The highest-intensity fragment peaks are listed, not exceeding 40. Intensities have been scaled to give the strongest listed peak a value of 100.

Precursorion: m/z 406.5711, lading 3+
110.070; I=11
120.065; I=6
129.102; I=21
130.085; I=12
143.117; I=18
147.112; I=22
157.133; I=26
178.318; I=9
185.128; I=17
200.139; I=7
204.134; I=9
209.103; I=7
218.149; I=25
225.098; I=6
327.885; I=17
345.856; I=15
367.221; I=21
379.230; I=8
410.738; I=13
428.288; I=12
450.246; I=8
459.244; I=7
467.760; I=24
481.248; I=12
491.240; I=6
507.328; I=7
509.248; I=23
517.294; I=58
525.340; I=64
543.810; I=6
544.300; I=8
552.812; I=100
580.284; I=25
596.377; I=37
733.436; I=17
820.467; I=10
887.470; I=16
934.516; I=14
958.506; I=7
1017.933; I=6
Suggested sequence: IAVNSHAPPLAK - 0.99
Error: -1.1 ppm; Cleavages seen: 11 of 11; Source protein: BY PROTMAP: gi|472584707|gb|EMS22293.1| Zn(2)-C7 fungal-type transcription factor [Rhodosporidium toruloides NP11] (FGENESH: predicted gene_5.451, A0A0K3CEU7); Organism: Rhodotorula toruloides; Observed mass: 1216.691 Da
Interpreted peaks: 147.112: y1; 218.149: y2; 428.288: y4; 525.340: y5; 596.377: y6; 733.436: y7; 367.221: y7++; 820.467: y8; 410.738: y8++; 934.516: y9; 467.760: y9++; 517.294: y10++; 552.812: y11++; 185.128: b2; 887.470: b9; 129.102: y1-H2O; 130.085: y1-NH3; 200.139: y2-H2O; 459.244: y9-NH3++; 543.810: y11-H2O++; 544.300: y11-NH3++; 157.133: a2; 209.103: internal HA; 225.098: internal SH; 110.070: imm. H

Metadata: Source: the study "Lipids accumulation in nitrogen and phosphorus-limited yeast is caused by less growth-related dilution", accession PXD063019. The study covers Yarrowia lipolytica and Rhodotorula toruloides. Sample conditions: strain: IFO0880; material: cells; method: label-free data-dependent acquisition, Orbitrap Fusion Lumos. Proteolysis was carried out with trypsin. Dissociation method: HCD.